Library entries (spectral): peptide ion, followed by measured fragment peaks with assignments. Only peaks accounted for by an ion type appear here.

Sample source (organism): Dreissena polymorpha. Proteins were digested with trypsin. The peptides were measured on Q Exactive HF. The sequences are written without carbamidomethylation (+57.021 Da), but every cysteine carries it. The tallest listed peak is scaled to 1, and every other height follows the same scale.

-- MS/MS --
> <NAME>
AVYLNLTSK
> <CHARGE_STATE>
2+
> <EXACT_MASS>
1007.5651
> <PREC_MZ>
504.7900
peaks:
72.081, 0.68 (imm(V))
74.061, 0.20 (imm(T))
84.081, 0.37 (imm(K-NH3))
86.097, 0.70 (imm(L/I))
87.056, 0.04 (imm(N))
129.102, 0.69 (y1-H2O)
130.087, 0.17 (y1-NH3)
136.076, 0.99 (imm(Y))
143.118, 1.00 (a2)
147.112, 0.23 (y1)
171.112, 0.27 (b2)
197.128, 0.06 (internal LT-H2O)
200.140, 0.04 (internal LN-CO)
215.140, 0.04 (internal LT)
228.135, 0.19 (internal LN)
234.145, 0.06 (y2)
249.159, 0.17 (internal YL-CO)
277.154, 0.11 (internal YL)
335.191, 0.13 (y3)
391.196, 0.15 (internal YLN)
448.273, 0.04 (y4)
562.323, 0.21 (y5)
675.405, 0.20 (y6)
838.473, 0.24 (y7)
Estimated probability: 99%